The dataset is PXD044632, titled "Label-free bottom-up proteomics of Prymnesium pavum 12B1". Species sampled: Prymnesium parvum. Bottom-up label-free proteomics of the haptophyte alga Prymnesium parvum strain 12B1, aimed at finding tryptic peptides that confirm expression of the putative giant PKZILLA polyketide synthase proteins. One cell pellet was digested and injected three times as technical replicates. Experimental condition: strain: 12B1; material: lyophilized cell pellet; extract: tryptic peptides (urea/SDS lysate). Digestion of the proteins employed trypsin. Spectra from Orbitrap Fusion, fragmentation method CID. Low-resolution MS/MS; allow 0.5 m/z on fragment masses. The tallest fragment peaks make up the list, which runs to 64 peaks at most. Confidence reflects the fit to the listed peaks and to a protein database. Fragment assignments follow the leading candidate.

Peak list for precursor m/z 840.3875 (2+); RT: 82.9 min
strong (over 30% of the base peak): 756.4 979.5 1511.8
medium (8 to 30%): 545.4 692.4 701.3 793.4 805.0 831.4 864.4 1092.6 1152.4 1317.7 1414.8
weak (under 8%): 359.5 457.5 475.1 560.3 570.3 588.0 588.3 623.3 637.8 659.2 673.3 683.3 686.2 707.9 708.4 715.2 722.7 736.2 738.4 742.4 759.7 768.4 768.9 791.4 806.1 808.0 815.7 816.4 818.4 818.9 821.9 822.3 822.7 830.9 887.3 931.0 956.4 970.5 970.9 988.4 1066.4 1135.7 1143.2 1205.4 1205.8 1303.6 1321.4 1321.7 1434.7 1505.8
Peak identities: y9 (979.5), y10 (1092.6), p-H2O^2 (831.4), y7 (793.4), y8 (864.4), b6 (701.3), y5 (545.4), y6 (692.4), y12-NH3 (1317.7), b7 (816.4), b4 (475.1), b5 (588.3), b12-H2O (1303.6), b5-H2O (570.3), b14 (1505.8), a5 (560.3), b13 (1434.7), b6-H2O (683.3), b8 (887.3), b9-H2O (970.5), b9 (988.4)
Sequences that fit:
1. TDEEIIDATM[+15.9949]GELAR: secure, 99%
PTMs: oxidation on M10; Molecular formula: C68H114N18O29S; Precursor error: -6.9 ppm; Explained intensity: 38%; Observed mass: 1678.760 Da; Order not shown by the fragments: T1-E4, G11-L13